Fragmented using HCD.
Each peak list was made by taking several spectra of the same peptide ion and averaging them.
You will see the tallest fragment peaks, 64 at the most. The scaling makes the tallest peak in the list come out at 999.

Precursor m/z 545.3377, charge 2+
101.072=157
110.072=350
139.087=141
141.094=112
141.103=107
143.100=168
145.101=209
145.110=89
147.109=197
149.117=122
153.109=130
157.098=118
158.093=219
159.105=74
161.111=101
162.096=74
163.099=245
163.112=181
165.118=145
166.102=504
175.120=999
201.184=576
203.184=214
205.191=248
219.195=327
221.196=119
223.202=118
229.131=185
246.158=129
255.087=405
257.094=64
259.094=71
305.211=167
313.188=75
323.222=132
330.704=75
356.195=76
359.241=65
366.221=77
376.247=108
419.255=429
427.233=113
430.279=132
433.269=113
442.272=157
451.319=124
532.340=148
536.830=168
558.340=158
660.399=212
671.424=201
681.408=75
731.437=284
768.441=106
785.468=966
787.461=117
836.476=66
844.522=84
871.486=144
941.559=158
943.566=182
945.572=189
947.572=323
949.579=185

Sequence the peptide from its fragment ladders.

A neutral mass of 1088.661 Da follows from the precursor at m/z 545.3377 with charge 2+.

y series from the C-terminal end, starting value H2O + H+ (19.018):
y1 175.120: +156.102 = R
y2 246.158: +71.038 = A
y3 359.241: +113.083 = L/I
y4 430.279: +71.038 = A
y5 558.340: +128.061 = Q
y6 671.424: +113.084 = L/I
Subtracting the last y ion from MH+: 418.24 = N with the terminal +304.21

b fragments, read from the N-terminus, starting with one proton (1.007):
b1 419.255: +418.248 = N with the terminal +304.21
b2 532.340: +113.085 = L/I
b3 660.399: +128.059 = Q
b4 731.437: +71.038 = A
b5 844.522: +113.085 = L/I
The last b ion falls 227.14 short of MH+ minus water, which corresponds to possibly A + R, or L/I + N, or Q + V (order not shown)

The matching sequence is [+304.2054]-NLQAIAR, which has a calculated mass of 1088.661 Da. Caveat: nothing in these steps tells L from I.

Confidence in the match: 99%
Fragment matches: 175.12 y1 +R, 246.16 y2 +A, 359.24 y3 +I, 430.28 y4 +A, 558.34 y5 +Q, 671.42 y6 +L, 419.26 b1 +[+304.2054]-N, 532.34 b2 +L, 660.40 b3 +Q, 731.44 b4 +A, 844.52 b5 +I, 158.09 y1-NH3, 229.13 y2-NH3, 536.83 precursor-NH3(2+), 313.19 int LQA, 101.07 immonium Q, 305.21 intact tag